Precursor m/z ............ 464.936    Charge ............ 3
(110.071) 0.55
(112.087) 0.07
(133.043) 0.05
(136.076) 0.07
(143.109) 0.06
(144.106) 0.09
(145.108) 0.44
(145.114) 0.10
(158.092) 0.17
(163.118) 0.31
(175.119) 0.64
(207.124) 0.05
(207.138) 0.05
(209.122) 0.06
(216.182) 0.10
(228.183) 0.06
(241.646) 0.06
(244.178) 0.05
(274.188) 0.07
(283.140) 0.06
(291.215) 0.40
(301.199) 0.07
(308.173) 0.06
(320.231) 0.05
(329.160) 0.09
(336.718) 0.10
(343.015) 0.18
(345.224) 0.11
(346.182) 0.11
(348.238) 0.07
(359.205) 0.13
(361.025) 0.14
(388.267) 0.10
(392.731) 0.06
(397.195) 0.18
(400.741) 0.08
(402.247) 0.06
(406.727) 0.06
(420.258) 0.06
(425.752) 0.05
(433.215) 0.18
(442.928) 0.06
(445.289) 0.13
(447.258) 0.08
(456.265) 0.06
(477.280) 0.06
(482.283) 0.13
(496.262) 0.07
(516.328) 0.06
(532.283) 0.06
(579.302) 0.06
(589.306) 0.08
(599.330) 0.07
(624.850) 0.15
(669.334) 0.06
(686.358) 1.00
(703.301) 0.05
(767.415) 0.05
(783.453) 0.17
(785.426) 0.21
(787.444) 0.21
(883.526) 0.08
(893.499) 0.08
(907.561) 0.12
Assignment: (itraq4)-AQRPSQVHGLR
P(correct): 98%
Runners-up: none
Mods: an iTRAQ 4-plex tag on the N-terminus; Elemental formula: C56[13C]3H101N22[15N]O16; Theoretical neutral mass: 1391.7868 Da; Matched intensity: 29%; Bonds covered: 5 of 10; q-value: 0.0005; Protein match: Transport and Golgi organization protein 1 homolog (Mia3, Q8BI84); Taxon: Mus musculus; Neutral mass: 1391.786 Da; Order not fixed by the main ion series: A1-R3, P4-Q6, G9-L10
Interpreted peaks: immonium H 110.071; immonium R-17 112.087; whole tag 145.108; y1-17 158.092; y1 175.119; y4^2 241.646; int. HGL 308.173; y3 345.224; b6^2 406.727; y8^2 447.258; b7^2 456.265; y4 482.283; y8 893.499

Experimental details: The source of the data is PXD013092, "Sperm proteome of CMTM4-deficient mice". Sample: Mus musculus. Experimental condition: material: sperm; itraq mix: Cmtm4 knockout and wild type. For digestion, trypsin was used. Instrument = Q Exactive.